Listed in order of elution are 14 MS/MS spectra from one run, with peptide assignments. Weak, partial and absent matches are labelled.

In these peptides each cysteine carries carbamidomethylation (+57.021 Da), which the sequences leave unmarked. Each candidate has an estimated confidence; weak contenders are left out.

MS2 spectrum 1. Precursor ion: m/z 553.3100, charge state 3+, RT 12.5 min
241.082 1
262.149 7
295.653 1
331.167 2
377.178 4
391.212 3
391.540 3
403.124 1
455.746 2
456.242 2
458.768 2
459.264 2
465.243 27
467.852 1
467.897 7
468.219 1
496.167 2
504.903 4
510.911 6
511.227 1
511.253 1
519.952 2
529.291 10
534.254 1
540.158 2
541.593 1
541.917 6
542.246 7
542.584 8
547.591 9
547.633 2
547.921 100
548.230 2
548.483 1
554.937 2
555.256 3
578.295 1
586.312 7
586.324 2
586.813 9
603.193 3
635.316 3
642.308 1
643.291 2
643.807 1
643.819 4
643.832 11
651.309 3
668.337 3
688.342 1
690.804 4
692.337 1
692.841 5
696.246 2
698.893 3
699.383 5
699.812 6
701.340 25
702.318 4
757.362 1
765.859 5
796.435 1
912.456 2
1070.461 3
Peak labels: none
Proposed peptide: unknown

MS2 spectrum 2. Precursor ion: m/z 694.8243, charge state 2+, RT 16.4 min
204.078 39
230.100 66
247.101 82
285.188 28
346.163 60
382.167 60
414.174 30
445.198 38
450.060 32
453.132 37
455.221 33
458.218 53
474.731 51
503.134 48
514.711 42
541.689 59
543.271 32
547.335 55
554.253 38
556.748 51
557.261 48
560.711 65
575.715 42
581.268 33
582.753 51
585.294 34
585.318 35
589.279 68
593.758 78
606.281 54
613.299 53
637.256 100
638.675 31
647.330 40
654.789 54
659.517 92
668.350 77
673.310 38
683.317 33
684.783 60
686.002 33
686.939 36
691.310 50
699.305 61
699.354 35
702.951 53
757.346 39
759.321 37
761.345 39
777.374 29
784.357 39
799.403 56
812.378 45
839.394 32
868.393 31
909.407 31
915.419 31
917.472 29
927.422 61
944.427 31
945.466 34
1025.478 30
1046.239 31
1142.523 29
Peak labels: 247.101 (y(2) +NN); 346.163 (y(3) +V); 944.427 (y(9)); 445.198 (b(5)); 613.299 (b(7) +PA); 915.419 (b(10) +STN); 1142.523 (b(12) +QV); 759.321 (y(7)-NH3); 927.422 (y(9)-NH3); 784.357 (b(9)-NH3); 1025.478 (b(11)-H2O); 585.294 (a(7))
Proposed peptide: QTGGTPASTNQVNN
ID confidence: possible, 55%
Other candidates: none of these - possible, 45%

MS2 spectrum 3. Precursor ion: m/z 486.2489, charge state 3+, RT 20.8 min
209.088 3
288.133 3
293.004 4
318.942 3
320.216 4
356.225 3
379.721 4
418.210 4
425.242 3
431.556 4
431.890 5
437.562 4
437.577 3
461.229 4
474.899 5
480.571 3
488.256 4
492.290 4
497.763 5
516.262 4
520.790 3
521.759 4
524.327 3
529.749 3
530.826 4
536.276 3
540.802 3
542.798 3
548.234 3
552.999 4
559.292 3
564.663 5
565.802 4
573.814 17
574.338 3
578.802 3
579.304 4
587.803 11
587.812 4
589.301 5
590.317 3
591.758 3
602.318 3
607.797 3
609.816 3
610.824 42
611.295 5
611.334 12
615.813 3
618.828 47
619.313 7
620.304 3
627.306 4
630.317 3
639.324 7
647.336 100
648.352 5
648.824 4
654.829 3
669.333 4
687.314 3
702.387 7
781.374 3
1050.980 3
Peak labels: none
Proposed peptide: not identified

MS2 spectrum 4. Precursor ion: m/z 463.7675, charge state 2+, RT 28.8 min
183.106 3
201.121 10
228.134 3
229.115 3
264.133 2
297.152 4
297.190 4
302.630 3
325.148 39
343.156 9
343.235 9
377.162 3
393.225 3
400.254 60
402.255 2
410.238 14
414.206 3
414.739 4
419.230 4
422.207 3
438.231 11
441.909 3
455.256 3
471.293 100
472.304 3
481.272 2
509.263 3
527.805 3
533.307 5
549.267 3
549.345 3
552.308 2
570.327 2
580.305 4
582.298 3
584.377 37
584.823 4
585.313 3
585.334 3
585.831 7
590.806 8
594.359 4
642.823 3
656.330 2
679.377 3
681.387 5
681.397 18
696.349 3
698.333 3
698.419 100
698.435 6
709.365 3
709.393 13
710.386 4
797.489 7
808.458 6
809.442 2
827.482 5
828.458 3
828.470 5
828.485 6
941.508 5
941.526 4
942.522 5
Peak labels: none
Proposed peptide: unidentified

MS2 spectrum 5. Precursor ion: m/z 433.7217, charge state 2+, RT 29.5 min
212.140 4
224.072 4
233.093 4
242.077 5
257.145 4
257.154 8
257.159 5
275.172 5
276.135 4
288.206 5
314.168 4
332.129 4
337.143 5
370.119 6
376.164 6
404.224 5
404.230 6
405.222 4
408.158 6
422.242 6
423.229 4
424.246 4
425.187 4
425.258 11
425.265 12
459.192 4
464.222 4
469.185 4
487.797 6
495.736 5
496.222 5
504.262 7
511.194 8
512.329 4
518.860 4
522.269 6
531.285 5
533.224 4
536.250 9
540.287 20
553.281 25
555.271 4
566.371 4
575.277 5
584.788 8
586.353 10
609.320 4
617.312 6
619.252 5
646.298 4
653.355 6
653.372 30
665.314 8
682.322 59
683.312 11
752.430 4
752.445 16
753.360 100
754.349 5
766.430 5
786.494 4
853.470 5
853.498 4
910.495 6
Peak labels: 275.172 (y(2) +QK); 422.242 (y(3) +F); 553.281 (y(4) +M); 682.322 (y(5) +E); 753.360 (y(6) +A); 314.168 (b(3) +IAE); 257.159 (y(2)-H2O); 404.230 (y(3)-H2O); 536.250 (y(4)-NH3); 332.129 (int(AEM)); 408.158 (int(EMF))
Proposed peptide: IAEMFQK
ID confidence: probable, 85%
Other candidates: none of these - unlikely, 15%
Mass error: -9.1 ppm
Organism: Candidatus Lokiarchaeum

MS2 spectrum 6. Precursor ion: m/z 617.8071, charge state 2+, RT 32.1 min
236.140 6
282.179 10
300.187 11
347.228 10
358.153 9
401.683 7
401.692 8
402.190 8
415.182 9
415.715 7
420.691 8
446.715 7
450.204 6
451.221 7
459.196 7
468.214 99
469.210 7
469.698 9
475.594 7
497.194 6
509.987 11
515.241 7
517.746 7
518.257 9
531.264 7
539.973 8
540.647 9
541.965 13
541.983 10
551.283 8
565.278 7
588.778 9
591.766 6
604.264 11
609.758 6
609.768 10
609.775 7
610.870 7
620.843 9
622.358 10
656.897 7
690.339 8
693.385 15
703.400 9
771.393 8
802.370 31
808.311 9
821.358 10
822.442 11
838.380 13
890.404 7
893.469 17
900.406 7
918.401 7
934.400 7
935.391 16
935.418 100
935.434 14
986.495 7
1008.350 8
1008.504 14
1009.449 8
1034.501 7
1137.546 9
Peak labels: none
Proposed peptide: no peptide assigned

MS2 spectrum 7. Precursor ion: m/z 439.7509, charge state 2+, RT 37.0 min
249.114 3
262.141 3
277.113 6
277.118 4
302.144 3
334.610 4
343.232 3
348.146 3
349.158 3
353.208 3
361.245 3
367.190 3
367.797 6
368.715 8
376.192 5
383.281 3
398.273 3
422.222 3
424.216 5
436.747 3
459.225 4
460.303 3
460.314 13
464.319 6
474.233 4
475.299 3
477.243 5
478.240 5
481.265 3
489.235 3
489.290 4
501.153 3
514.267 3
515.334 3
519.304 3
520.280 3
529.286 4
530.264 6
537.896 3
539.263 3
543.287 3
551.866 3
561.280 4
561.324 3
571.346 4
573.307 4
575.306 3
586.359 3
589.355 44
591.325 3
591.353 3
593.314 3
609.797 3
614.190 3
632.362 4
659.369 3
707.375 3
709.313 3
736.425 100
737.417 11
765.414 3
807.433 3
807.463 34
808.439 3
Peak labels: 361.245 (y(3) +TIK); 460.314 (y(4) +V); 589.355 (y(5) +E); 736.425 (y(6) +F); 368.715 (y(6)++); 807.463 (y(7) +A); 343.232 (y(3)-H2O); 571.346 (y(5)-H2O); 277.118 (int(FE))
Proposed peptide: AAFEVTIK
ID confidence: probable, 90%
Mass error: -4.2 ppm
Organism: Candidatus Lokiarchaeum

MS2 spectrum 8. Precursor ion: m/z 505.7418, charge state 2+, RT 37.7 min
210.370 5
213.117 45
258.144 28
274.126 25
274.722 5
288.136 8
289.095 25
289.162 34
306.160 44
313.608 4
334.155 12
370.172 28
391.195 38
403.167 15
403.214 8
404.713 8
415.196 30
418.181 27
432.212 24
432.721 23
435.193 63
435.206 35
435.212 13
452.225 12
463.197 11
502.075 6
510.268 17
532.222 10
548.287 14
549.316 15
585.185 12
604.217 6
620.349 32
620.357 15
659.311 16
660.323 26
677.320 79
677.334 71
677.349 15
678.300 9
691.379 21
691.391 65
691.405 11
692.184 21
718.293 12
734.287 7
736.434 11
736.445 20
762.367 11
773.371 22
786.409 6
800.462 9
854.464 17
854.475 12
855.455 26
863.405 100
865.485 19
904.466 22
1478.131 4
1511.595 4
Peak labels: 435.206 (y(3) +CQK); 548.287 (y(4) +I); 677.334 (y(5) +E); 863.405 (y(6) +W); 432.212 (y(6)++); 334.155 (b(2) +FW); 463.197 (b(3) +E); 258.144 (y(2)-NH3); 418.181 (y(3)-NH3); 659.311 (y(5)-H2O); 718.293 (b(5)-H2O); 306.160 (a(2)); 403.167 (int(EIC))
Proposed peptide: FWEICQK
ID confidence: possible, 50%
Other candidates: none of these - possible, 50%

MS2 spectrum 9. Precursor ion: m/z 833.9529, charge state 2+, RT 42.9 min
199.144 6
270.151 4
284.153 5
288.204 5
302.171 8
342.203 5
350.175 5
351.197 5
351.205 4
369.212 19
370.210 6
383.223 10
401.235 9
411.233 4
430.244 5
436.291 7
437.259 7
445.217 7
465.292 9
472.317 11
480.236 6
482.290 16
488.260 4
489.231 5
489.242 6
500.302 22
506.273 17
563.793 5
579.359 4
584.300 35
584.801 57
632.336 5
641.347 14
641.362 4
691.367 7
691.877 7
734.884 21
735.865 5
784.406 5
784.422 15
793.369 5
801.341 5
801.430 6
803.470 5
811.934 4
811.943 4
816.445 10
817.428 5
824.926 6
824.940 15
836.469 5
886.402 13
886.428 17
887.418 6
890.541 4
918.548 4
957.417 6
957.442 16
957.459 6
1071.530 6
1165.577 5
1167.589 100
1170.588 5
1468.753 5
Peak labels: none
Proposed peptide: no reliable match

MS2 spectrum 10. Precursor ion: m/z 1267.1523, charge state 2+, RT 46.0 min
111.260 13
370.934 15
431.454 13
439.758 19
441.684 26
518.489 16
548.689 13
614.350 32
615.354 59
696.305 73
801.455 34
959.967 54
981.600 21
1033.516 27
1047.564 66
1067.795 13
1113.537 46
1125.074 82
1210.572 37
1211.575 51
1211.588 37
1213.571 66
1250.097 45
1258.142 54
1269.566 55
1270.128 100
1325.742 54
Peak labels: none
Proposed peptide: no confident match

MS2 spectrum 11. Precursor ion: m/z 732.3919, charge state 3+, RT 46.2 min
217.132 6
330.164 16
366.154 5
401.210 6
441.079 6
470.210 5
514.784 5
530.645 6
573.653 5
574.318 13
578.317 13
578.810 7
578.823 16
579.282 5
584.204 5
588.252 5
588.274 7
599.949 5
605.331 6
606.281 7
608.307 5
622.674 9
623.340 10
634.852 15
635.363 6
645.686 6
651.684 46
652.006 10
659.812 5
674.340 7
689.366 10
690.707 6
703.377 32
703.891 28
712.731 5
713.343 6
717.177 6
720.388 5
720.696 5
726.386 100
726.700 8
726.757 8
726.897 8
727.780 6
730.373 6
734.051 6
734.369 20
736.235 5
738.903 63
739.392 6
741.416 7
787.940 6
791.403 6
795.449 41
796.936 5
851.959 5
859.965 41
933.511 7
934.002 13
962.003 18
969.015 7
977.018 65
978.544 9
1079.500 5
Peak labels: 578.317 (y(11)++); 634.852 (y(12)++ +L); 703.377 (y(13)++ +H); 738.903 (y(14)++ +A); 795.449 (y(15)++ +I); 859.965 (y(16)++ +E); 933.511 (y(17)++ +F); 622.674 (y(17)+++); 977.018 (y(18)++ +S); 651.684 (y(18)+++); 330.164 (b(3) +EIS); 606.281 (b(5) +FE); 588.274 (b(5)-H2O); 726.386 (precursor-H2O+++); 578.823 (y(11)++ 13C)
Proposed peptide: EISFEIAHLGAGSPNRIEVR
ID confidence: probable, 90%
Mass error: +2.0 ppm
Organism: Candidatus Lokiarchaeum

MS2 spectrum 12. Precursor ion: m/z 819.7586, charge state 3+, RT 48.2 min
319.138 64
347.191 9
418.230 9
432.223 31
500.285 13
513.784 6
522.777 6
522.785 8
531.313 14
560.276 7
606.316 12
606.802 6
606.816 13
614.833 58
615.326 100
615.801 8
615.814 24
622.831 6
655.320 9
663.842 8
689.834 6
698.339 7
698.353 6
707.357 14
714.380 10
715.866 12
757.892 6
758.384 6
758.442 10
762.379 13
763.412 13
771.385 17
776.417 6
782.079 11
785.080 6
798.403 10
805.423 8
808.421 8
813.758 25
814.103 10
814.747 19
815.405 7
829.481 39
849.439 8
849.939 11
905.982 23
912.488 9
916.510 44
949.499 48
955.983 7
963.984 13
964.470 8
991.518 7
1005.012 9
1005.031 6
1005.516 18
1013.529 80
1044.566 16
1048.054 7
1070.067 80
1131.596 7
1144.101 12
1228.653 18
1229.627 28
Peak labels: none
Proposed peptide: no peptide assigned

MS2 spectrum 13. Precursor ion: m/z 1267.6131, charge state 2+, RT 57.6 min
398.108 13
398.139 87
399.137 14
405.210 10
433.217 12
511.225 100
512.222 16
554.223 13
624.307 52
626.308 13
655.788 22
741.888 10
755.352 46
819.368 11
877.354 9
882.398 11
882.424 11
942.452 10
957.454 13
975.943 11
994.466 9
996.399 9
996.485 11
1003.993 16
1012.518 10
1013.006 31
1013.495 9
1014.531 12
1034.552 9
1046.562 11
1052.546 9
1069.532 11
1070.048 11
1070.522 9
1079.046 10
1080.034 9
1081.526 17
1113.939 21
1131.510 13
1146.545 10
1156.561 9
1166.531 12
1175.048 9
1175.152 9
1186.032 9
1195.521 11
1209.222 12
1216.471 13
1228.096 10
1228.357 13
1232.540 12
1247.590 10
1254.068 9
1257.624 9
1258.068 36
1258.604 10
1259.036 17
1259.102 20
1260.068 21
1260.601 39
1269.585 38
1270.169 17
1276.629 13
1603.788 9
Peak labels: none
Proposed peptide: unassigned

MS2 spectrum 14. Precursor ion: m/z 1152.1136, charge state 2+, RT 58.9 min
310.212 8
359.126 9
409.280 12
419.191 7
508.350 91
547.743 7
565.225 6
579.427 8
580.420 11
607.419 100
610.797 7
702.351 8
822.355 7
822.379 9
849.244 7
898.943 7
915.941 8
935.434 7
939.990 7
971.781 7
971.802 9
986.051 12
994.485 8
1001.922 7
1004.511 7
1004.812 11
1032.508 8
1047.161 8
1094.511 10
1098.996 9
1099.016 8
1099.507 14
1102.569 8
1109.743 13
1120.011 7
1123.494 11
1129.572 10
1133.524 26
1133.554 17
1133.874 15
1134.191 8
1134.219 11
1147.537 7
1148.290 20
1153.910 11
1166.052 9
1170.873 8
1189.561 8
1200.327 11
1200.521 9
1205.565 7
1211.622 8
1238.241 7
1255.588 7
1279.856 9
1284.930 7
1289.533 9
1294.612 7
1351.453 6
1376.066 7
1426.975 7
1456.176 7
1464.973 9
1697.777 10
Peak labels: 1102.569 (y(19)++); 310.212 (b(3) +VPI); 409.280 (b(4) +V); 508.350 (b(5) +V); 607.419 (b(6) +V); 579.427 (a(6))
Proposed peptide: VPIVVVPSTYCQITEDELIK
ID confidence: possible, 45%
Other candidates: none of these - possible, 55%

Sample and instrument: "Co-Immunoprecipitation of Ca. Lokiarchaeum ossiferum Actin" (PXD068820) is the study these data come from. Source organism: Candidatus Lokiarchaeum ossiferum. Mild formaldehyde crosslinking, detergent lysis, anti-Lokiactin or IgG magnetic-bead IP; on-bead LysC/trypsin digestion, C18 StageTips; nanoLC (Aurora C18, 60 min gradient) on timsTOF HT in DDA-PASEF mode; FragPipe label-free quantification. Conditions of this sample: material: formaldehyde-crosslinked cell lysate; treatment: anti-Lokiactin antibody pull-down; extract: immunoprecipitation, on-bead digest. Enzyme: trypsin. Acquisition instrument: timsTOF HT.